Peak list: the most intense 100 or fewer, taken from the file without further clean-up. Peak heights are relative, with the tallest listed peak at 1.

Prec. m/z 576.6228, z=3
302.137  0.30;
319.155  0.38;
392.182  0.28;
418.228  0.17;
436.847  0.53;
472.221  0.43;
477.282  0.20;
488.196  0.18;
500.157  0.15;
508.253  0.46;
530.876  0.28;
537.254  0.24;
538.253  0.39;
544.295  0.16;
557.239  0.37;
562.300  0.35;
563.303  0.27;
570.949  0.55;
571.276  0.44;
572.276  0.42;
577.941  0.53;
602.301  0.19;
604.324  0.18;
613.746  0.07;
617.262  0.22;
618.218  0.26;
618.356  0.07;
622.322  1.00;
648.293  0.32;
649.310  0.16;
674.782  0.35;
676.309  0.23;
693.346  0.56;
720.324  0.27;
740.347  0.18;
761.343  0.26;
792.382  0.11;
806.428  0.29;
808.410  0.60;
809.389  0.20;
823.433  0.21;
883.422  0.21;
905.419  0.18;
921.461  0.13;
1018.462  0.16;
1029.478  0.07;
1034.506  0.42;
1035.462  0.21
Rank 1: KYNVGMINWGFVDGK
How sure: 0.99
Alternatives: none found
Modifications: none
Chemical formula: C80H118N20O21S
Cleavages seen: 7 of 14
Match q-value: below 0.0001
Species: Flavobacterium johnsoniae
Observed mass: 1726.847 Da
Order not shown by the fragments: K1-G5, G10-F11, D13-K15
Peak assignments:
302.137	y3-17
319.155	y3
418.228	y4
544.295	b5-18
562.300	b5
570.949	precursor-17^3
622.322	y6
676.309	b6-17
693.346	b6
806.428	b7
808.410	y7
905.419	y8-17

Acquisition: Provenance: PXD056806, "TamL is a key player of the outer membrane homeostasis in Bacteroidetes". The sample material stems from Flavobacterium johnsoniae. Sample details: medium: CYE medium. Proteins were digested with trypsin. Run on timsTOF Pro.